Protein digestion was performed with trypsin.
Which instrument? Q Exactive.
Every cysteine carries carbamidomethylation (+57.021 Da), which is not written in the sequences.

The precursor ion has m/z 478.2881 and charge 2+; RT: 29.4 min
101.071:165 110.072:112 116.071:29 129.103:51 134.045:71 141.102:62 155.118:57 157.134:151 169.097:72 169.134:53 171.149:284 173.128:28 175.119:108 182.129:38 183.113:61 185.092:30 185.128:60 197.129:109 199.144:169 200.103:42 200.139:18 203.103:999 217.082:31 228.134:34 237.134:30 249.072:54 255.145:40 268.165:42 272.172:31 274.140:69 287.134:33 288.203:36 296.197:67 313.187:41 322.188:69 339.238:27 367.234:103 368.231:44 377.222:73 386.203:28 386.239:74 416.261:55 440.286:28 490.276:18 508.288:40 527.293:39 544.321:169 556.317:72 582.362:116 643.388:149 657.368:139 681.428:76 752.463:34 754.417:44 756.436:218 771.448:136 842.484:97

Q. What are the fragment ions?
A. Q immonium = 101.071, a2 = 157.134, y1 = 175.119, b2 = 185.128, y2 = 288.203, b3 = 313.187, y3 = 416.261, y4-17 = 527.293, y4 = 544.321, y5 = 643.388, y6-17 = 754.417, y6 = 771.448, y7 = 842.484

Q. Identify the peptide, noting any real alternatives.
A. LAQVQQLR, high, 99%

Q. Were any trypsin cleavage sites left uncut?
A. It has none.